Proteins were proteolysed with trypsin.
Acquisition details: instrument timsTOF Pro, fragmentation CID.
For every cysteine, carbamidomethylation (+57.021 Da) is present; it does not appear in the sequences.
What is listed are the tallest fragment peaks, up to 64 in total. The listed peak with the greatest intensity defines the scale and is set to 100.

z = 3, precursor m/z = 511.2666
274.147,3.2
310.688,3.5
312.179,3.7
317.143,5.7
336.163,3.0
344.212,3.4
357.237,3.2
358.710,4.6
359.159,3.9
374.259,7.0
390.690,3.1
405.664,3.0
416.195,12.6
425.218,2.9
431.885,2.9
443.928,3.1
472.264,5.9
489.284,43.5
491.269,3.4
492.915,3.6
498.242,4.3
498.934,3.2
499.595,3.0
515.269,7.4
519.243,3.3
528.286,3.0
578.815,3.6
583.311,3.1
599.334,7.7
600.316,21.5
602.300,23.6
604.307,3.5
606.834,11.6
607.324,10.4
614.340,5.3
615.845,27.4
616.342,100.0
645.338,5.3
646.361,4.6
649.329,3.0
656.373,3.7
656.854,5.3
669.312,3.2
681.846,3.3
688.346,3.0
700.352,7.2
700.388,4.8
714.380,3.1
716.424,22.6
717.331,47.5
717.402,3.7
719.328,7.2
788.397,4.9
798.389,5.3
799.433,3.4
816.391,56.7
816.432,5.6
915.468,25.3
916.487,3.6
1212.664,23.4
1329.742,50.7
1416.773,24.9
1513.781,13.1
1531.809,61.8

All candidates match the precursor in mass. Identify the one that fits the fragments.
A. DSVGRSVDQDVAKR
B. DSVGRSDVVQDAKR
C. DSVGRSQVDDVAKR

Chosen: B (DSVGRSDVVQDAKR).

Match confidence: very strong
Fragment annotation: 274.147: a3, 358.710: y6^2, 359.159: b4, 374.259: y3, 416.195: int(GRSD), 472.264: y4-NH3, 489.284: y4, 498.242: b5-NH3, 515.269: b5, 578.815: y10-NH3^2, 599.334: y5-H2O, 600.316: y5-NH3, 602.300: b6, 606.834: y11-H2O^2, 607.324: y11-NH3^2, 615.845: y11^2, 656.373: y12-H2O^2, 656.854: y12-NH3^2, 700.388: y13-NH3^2, 716.424: y6, 717.331: b7, 788.397: a8, 798.389: b8-H2O, 816.391: b8, 915.468: b9, 1212.664: y11-H2O, 1329.742: y12, 1416.773: y13, 1531.809: precursor